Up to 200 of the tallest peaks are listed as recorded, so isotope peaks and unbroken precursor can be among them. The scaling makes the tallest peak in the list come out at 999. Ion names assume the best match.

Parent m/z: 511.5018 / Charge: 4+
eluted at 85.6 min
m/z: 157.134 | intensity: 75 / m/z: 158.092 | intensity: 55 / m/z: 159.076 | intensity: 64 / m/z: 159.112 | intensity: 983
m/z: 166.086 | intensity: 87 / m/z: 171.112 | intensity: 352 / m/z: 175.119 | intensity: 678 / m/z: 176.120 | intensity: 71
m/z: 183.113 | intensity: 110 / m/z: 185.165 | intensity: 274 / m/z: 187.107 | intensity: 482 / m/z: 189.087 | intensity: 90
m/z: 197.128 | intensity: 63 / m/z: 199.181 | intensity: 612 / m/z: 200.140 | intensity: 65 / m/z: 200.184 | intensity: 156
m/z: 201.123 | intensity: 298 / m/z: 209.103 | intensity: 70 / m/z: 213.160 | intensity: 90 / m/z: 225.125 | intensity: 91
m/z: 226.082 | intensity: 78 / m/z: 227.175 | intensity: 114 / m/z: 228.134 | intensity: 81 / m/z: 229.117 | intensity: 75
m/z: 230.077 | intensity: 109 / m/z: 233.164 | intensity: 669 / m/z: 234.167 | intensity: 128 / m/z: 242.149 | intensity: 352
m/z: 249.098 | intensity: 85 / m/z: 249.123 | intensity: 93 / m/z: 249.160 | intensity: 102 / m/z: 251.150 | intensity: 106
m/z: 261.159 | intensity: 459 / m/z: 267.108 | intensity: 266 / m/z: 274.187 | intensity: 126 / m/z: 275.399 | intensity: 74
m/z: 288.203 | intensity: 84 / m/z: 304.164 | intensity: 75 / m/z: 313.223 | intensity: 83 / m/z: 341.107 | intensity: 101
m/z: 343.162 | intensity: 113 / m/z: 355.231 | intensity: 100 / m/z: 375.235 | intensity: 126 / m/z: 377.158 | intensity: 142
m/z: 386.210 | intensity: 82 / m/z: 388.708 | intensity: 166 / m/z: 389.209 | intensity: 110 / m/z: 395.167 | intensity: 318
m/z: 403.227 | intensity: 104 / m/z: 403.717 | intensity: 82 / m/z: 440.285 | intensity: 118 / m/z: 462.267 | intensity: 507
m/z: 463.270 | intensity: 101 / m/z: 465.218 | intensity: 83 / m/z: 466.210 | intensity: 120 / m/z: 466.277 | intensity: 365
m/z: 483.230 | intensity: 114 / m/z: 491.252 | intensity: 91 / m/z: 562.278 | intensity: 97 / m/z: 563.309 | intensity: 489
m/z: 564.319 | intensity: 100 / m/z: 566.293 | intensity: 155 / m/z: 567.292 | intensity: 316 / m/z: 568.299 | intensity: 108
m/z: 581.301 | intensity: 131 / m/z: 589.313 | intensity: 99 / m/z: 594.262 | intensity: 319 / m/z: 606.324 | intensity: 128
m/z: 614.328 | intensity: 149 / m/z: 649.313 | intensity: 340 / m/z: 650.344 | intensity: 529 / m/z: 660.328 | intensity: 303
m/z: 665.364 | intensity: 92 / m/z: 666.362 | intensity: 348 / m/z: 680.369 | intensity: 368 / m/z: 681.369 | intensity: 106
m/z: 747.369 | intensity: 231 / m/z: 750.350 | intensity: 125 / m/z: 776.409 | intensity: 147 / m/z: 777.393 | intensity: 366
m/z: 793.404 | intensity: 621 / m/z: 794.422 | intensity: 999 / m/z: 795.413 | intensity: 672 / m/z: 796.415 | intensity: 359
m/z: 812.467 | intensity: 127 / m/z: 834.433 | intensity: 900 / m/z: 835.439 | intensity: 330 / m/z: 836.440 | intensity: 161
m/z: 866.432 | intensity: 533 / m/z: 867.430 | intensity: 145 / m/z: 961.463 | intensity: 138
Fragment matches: y1-NH3 (158.092) | y1 (175.119) | y1 isotope (176.120) | y3-NH3 2+ (225.125) | b2-H2O (249.098) | b2 (267.108) | int. NDL (343.162) | b3-H2O (377.158) | b3 (395.167) | int. HQAQ (465.218) | b4 (466.210) | y3 (466.277) | y4 (581.301) | b5 (594.262) | y5 (680.369) | y5 isotope (681.369) | y6-H2O (777.393) | y7 (866.432) | y7 isotope (867.430)
Best candidate: EHQAQIQNDLADVDYKR, probability 99%
Elemental formula: C86H135N27O31 | Matched intensity: 21% | Bonds covered: 9 of 16 | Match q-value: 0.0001 | Observed mass: 2041.978 Da | Order not shown by the fragments: E1-H2, I6-L10, A11-D12, Y15-K16

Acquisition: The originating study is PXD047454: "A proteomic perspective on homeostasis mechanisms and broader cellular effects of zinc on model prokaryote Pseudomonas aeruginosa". The sample derives from Pseudomonas aeruginosa PAO1. Recorded for this sample: material: cells; medium: M9 minimal medium; time: 16 h (mid-log phase). Digestion: trypsin. The instrument in this experiment was Q Exactive.